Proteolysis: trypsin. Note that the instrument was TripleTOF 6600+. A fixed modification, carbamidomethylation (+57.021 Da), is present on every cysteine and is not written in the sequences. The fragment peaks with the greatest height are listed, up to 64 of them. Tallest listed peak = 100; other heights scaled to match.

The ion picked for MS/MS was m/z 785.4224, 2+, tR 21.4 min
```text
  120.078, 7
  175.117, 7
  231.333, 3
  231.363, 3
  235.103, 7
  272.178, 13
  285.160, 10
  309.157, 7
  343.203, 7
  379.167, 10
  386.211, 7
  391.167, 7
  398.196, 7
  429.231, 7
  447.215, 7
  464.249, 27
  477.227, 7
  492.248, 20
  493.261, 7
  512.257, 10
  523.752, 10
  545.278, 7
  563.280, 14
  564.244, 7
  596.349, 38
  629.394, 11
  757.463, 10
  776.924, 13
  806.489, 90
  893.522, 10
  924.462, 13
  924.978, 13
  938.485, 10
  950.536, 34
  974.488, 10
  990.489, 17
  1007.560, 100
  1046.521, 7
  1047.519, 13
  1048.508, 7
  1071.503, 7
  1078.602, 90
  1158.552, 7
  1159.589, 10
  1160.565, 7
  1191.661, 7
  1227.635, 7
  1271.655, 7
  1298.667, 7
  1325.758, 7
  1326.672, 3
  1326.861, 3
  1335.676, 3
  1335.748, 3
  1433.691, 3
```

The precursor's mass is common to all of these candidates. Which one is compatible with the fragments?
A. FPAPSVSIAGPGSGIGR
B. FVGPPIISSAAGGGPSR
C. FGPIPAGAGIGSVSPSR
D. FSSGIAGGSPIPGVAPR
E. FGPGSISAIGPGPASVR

(D)
The b and y ion matches total 2 for A, 1 for B, 1 for C, 16 for D and 1 for E.

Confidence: 0.99
Fragment assignments: y1 175.117, y3 343.203, b4 379.167, a5 464.249, b5 492.248, b6-H2O 545.278, b6 563.280, y6 596.349, precursor-NH3 2+ 776.924, y8 806.489, y9 893.522, y10 950.536, b11 974.488, y11 1007.560, y12 1078.602, y13 1191.661, b14 1227.635, b15 1298.667, y15 1335.748